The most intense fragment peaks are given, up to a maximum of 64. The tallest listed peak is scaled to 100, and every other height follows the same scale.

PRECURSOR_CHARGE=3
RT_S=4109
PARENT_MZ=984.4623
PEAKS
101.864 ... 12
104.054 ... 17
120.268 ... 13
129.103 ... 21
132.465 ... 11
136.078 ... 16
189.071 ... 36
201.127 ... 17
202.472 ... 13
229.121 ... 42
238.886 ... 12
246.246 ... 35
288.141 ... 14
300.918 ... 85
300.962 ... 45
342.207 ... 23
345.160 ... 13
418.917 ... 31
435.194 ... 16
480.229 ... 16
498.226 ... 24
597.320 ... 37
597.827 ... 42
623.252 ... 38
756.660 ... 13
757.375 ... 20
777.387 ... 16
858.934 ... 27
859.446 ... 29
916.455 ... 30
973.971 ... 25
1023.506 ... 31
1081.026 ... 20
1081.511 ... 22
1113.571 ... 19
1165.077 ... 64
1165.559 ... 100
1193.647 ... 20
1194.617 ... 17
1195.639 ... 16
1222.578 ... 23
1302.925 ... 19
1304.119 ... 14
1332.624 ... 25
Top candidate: MGVGYDPADVDN[Deamidated]FLDDIIKDYGAYAGR
Est. probability: 85%
Alternative assignments: other 15%
PTMs: deamidation on N12 | Formula: C131H191N31O45S | Precursor error: +10.8 ppm | Matched intensity: 42% | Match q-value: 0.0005 | Observed mass: 2950.365 Da
What each peak is: 1165.077 y21++, 623.252 b6, 189.071 b2, 1023.506 y18++, 916.455 y16++, 858.934 y15++, 973.971 y17++, 1332.624 y24++, 498.226 int. PADVD, 1222.578 y22++, 342.207 int. DII, 1081.026 y19++, 757.375 y7, 1113.571 y10, 104.054 imm M, 136.078 imm Y, 435.194 int. VGYD, 1304.119 y23++, 288.141 b3, 345.160 b4

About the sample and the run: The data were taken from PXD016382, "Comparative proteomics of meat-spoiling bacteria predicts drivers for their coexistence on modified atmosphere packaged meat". The sample: material: bacterial cells; medium: meat simulation medium; time: exponential growth phase. The proteins had been digested by trypsin. Acquired on Q Exactive HF-X with HCD.